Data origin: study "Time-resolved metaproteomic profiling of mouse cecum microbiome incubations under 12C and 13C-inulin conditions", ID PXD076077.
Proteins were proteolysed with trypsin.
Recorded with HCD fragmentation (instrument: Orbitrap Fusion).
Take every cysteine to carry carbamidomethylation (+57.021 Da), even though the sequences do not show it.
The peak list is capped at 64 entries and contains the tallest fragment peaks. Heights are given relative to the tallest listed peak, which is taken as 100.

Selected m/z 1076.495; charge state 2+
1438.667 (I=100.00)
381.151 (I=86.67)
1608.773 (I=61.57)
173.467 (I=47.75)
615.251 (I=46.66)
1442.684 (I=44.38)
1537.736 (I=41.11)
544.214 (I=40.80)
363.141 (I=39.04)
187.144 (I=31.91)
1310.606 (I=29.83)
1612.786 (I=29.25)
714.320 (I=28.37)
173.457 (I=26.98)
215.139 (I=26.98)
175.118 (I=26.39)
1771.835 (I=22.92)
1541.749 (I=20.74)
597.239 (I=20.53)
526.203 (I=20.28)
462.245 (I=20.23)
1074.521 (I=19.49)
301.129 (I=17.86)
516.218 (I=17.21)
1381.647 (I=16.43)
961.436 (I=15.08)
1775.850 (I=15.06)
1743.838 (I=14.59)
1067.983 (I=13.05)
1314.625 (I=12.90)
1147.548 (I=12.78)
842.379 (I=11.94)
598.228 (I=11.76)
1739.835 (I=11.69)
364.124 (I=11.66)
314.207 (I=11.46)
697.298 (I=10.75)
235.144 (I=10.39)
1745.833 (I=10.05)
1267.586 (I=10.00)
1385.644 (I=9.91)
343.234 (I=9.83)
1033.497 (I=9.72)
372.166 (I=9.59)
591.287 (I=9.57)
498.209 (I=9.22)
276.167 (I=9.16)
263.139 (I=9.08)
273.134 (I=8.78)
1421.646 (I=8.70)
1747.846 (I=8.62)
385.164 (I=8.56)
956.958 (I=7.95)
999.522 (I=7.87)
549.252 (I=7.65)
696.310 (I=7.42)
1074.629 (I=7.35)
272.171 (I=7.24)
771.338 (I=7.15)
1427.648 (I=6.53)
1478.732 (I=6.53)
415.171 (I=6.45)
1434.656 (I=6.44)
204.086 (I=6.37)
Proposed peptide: ENHYAVGAYNTNNLEWTR, probability 99%
Elemental formula: C94H134N28O31 | Theoretical neutral mass: 2150.9770 Da | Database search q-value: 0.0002 | Order not fixed by the main ion series: E1-H3, T11-L14
What each peak is: 175.118 y1; 273.134 internal-HY-CO; 276.167 y2; 301.129 internal-HY; 363.141 b3-H2O; 364.124 b3-NH3; 372.166 internal-HYA; 381.151 b3; 415.171 internal-NHY; 462.245 y3; 516.218 a4; 526.203 b4-H2O; 544.214 b4; 591.287 y4; 597.239 b5-H2O; 598.228 b5-NH3; 615.251 b5; 696.310 b6-H2O; 697.298 b6-NH3; 714.320 b6; 771.338 b7; 842.379 b8; 1033.497 y8; 1067.983 p-NH3++; 1147.548 y9; 1310.606 y10; 1381.647 y11; 1421.646 y12-NH3; 1438.667 y12; 1537.736 y13; 1608.773 y14; 1771.835 y15